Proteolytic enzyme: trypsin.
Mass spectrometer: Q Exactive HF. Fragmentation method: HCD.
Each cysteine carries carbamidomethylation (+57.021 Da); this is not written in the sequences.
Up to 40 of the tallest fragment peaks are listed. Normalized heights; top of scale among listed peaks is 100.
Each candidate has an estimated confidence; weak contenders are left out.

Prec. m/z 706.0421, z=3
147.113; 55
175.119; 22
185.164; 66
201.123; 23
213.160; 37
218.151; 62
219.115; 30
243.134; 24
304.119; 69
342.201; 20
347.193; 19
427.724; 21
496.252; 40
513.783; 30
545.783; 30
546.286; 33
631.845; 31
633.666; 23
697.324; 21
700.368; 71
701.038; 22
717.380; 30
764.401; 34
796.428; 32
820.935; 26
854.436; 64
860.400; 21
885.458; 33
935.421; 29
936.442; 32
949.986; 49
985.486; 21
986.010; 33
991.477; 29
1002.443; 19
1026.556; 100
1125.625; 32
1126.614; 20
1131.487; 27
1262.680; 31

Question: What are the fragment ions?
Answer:
mz,ion
1026.56,b9
700.37,b12^2+
854.44,y7
218.15,y2
147.11,y1
949.99,b16^2+
496.25,y8^2+
764.40,b13^2+
885.46,b15^2+
546.29,y9^2+ isotope
1125.63,b10
631.85,b11^2+
1262.68,b11
545.78,y9^2+
513.78,b9^2+
717.38,y6
991.48,y8
820.94,b14^2+
243.13,internal LE
201.12,y2-17
427.72,y7^2+
347.19,y3

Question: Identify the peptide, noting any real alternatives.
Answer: RKLEAELADVHHQLEEAK
Conf.: almost certain

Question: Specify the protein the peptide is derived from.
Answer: Myosin motor domain-containing protein (pdam_00005731, A0A3M6UZZ8, Pocillopora damicornis), residues 1062 to 1079; the same sequence is also encoded elsewhere (other genes: 1).

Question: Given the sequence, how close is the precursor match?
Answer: Against the calculated m/z of 706.0430, the error is -1.3 ppm.

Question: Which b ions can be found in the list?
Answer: b9, b10, b11, b12, b13, b14, b15 and b16.

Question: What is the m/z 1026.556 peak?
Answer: m/z 1026.556 is b9: the first 9 residues (RKLEAELAD), charge 1+.